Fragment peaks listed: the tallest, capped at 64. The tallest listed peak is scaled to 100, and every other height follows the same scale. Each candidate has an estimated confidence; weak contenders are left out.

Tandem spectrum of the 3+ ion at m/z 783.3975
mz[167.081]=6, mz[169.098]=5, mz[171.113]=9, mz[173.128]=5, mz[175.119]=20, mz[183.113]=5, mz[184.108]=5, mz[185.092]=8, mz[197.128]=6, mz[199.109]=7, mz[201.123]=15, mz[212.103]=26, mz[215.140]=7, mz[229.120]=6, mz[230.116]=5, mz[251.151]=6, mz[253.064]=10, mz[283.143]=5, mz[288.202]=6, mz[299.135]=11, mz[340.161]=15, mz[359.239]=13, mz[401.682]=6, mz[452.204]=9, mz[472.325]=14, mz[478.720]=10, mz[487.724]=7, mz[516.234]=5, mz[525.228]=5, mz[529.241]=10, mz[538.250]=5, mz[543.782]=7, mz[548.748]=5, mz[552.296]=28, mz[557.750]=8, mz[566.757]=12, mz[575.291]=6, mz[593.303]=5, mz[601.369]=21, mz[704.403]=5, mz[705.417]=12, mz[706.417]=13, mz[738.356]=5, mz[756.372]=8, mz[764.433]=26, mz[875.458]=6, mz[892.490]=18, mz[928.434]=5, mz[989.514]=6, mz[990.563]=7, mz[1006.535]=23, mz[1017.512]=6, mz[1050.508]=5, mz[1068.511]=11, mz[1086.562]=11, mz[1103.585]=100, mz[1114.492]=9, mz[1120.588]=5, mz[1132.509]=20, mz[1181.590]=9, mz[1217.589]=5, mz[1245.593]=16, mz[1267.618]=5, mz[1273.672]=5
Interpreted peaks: y1 = 175.119, y2 = 288.202, y3 = 359.239, y4 = 472.325, y5 = 601.369, y6 = 764.433, y7 = 892.490, y8 = 1006.535, y9 = 1103.585, y9^2 = 552.296, y11 = 1273.672, b2 = 199.109, b6 = 593.303, b7 = 756.372, b8^2 = 452.204, b9^2 = 487.724, b10^2 = 538.250, b11 = 1132.509, b11^2 = 566.757, b12 = 1245.593, y7-17 = 875.458, y8-17 = 989.514, y9-17 = 1086.562, y9-17^2 = 543.782, b6-18 = 575.291, b7-18 = 738.356, b9-18^2 = 478.720, b10-18^2 = 529.241, b11-64 = 1068.511, b11-18 = 1114.492, b11-18^2 = 557.750, b12-64 = 1181.590, a2 = 171.113, int SL-28 = 173.128, int SL-18 = 183.113, int PN-28 = 184.108, int SL = 201.123, int PN = 212.103, int ATG = 230.116, int LH = 251.151, int PNQ = 340.161
Call: TPGSLHYM(+15.99)ATGIPNQYEIALR (very high)
Elemental formula: C104H162N28O32S
Error: +3.2 ppm
Share of listed intensity explained: 78%
Backbone bonds with an ion: 16 of 20
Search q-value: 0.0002
Species: Caenorhabditis elegans
Observed mass: 2347.171 Da
Order not fixed by the main ion series: T1-P2, G3-H6

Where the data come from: Organisms in this study: Caenorhabditis elegans and Homo sapiens. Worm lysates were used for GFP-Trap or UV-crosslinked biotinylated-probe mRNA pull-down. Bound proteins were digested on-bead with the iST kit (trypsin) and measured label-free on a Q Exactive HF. The protease used was trypsin. Fragmentation was carried out by HCD, with Q Exactive HF as the instrument.